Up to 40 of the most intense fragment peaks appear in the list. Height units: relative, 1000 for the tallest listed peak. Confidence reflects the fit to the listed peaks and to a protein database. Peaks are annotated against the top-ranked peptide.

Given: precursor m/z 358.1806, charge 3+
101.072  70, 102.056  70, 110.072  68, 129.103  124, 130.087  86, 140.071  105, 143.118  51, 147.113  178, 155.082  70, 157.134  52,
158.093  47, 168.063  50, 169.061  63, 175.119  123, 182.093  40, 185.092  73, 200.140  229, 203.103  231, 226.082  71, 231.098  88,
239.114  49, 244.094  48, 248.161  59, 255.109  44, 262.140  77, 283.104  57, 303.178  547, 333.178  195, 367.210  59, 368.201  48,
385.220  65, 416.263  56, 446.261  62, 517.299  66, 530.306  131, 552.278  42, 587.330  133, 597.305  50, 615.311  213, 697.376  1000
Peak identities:
| m/z | ion |
|---|---|
| 147.113 | y1 +K |
| 248.161 | y2 +T |
| 385.220 | y3 +H |
| 615.311 | y5 +TE |
| 231.098 | b2 +TE |
| 129.103 | y1-18 |
| 130.087 | y1-17 |
| 367.210 | y3-18 |
| 597.305 | y5-18 |
| 203.103 | a2 |
| 102.056 | imm(E) |
| 110.072 | imm(H) |
Potential peptides:
1. TENITEHTK (confidence 99%)
Elemental formula: C44H73N13O18
Theoretical neutral mass: 1071.5197 Da
Precursor mass error: +0.3 ppm
Share of listed intensity explained: 26%
Bonds covered: 5 of 8
From protein: Bifunctional protein FolD (folD, P54382)
Position in protein: 192-200
Organism: Bacillus subtilis
Measured neutral mass: 1071.520 Da
Residues whose order the peaks leave open: T1-E2, N3-I4, T5-E6

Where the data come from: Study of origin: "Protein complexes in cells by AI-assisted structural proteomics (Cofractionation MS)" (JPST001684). Taxonomy: Bacillus subtilis subsp. subtilis str. 168. The sample: strain: 168. Digestion was done with trypsin. Instrument of acquisition: Q Exactive.